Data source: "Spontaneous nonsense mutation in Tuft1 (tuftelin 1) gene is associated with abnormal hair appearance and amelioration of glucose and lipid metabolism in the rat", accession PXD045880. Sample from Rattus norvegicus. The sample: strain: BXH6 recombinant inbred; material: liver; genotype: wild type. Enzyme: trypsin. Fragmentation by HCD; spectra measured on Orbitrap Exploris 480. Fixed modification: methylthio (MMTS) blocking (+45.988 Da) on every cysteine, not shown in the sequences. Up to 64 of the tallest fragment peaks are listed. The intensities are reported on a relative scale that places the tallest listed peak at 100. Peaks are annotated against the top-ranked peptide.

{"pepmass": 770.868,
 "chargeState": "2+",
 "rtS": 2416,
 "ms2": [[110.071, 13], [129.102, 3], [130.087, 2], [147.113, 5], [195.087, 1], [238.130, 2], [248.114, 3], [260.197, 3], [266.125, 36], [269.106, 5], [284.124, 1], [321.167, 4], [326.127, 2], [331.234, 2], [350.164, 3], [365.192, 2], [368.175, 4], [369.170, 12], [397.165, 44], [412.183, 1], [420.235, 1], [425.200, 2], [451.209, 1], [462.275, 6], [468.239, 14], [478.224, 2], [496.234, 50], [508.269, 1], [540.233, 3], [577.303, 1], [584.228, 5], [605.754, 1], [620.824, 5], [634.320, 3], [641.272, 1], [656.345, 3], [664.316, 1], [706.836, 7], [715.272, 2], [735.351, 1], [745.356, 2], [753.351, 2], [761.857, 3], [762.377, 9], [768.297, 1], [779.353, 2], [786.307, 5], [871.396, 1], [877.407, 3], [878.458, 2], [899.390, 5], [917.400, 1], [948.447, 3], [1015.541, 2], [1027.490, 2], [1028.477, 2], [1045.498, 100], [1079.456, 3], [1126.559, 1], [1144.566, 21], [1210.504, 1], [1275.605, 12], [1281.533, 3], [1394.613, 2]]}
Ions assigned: [(1045.498, "y10"), (496.234, "b5"), (397.165, "b4"), (266.125, "b3"), (1144.566, "y11"), (468.239, "a5"), (110.071, "immonium H"), (369.170, "a4"), (1275.605, "y12"), (762.377, "y7"), (706.836, "y13 2+"), (462.275, "y4"), (584.228, "int(PADQGD)"), (269.106, "int(HM)"), (147.113, "y1"), (368.175, "int(HMV)"), (248.114, "b3-H2O"), (260.197, "y2"), (877.407, "y8"), (1281.533, "b13"), (1079.456, "b11"), (634.320, "y6"), (540.233, "b11 2+"), (948.447, "y9"), (129.102, "y1-H2O"), (761.857, "prec-H2O 2+"), (1027.490, "y10-H2O"), (331.234, "y3"), (745.356, "y7-NH3"), (130.087, "y1-NH3"), (238.130, "a3"), (1028.477, "y10-NH3"), (326.127, "int(GHM)"), (779.353, "b8"), (1394.613, "b14"), (478.224, "b5-H2O"), (577.303, "y5"), (641.272, "b13 2+"), (412.183, "int(PADQ)"), (284.124, "int(PAD)"), (605.754, "b12 2+"), (735.351, "y14 2+"), (195.087, "int(GH)"), (1210.504, "b12"), (1126.559, "y11-H2O")]
Possible sequences:
#1 AGHMVPADQGDMALK, 99%
Modifications: none
Calculated monoisotopic mass: 1539.7174 Da
Bond coverage: 14 of 14
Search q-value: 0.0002
Protein: Retinoid-inducible serine carboxypeptidase (Scpep1, Q920A6)
Residues: 429-443
Order not shown by the fragments: none